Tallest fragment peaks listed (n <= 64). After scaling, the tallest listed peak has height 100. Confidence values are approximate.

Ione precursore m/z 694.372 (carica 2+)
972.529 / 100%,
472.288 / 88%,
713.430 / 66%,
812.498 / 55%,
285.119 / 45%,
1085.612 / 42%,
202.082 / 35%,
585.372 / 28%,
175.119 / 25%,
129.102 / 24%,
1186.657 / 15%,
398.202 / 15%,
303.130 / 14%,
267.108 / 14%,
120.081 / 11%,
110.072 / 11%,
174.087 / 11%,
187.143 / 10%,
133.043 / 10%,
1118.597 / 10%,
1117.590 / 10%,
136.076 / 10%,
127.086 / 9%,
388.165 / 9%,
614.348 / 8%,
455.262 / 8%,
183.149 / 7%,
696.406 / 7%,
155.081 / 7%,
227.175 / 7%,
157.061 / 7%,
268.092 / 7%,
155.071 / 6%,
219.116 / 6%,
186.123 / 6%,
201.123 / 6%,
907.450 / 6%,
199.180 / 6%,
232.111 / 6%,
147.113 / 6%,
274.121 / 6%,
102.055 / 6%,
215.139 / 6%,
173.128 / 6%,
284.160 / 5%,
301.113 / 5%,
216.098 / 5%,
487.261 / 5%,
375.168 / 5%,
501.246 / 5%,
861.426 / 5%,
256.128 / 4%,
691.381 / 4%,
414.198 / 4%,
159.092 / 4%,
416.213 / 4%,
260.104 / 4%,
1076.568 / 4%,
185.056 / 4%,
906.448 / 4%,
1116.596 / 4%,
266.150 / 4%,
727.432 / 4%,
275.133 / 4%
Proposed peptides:
1) NSTLC[Carbamidomethyl]VQIPTVR (prob. 99%)
Modifications: carbamidomethylation on C5
Formula: C58H102N18O19S
Calculated monoisotopic mass: 1386.7289 Da
Matched intensity: 72%
Protein: Cilia- and flagella-associated protein 47 (CFAP47, Q6ZTR5)
Position in protein: 1337-1348
Protein's organism: Homo sapiens
Precursor neutral mass: 1386.729 Da
Residues the ladder does not order: N1-S2, P9-V11
Interpreted peaks:
m/z 175.119: y1 +R
m/z 472.288: y4 +PTV
m/z 585.372: y5 +I
m/z 713.430: y6 +Q
m/z 812.498: y7 +V
m/z 972.529: y8 +C[Carbamidomethyl]
m/z 1085.612: y9 +L
m/z 1186.657: y10 +T
m/z 202.082: b2 +NS
m/z 303.130: b3 +T
m/z 416.213: b4 +L
m/z 455.262: y4-NH3
m/z 696.406: y6-NH3
m/z 185.056: b2-NH3
m/z 285.119: b3-H2O
m/z 398.202: b4-H2O
m/z 174.087: a2
m/z 275.133: a3
m/z 173.128: int. TV-CO
m/z 187.143: int. TL-CO
m/z 201.123: int. TV
m/z 215.139: int. TL
m/z 232.111: int. C[Carbamidomethyl]V-CO
m/z 260.104: int. C[Carbamidomethyl]V
m/z 274.121: int. LC[Carbamidomethyl]
m/z 375.168: int. TLC[Carbamidomethyl]
m/z 388.165: int. C[Carbamidomethyl]VQ
m/z 501.246: int. LC[Carbamidomethyl]VQ
m/z 133.043: C(cam) immonium

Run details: Origin (species): Homo sapiens. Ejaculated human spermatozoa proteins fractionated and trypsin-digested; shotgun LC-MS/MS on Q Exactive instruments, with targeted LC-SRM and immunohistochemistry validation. Cleaved with trypsin. Ion dissociation was performed by HCD.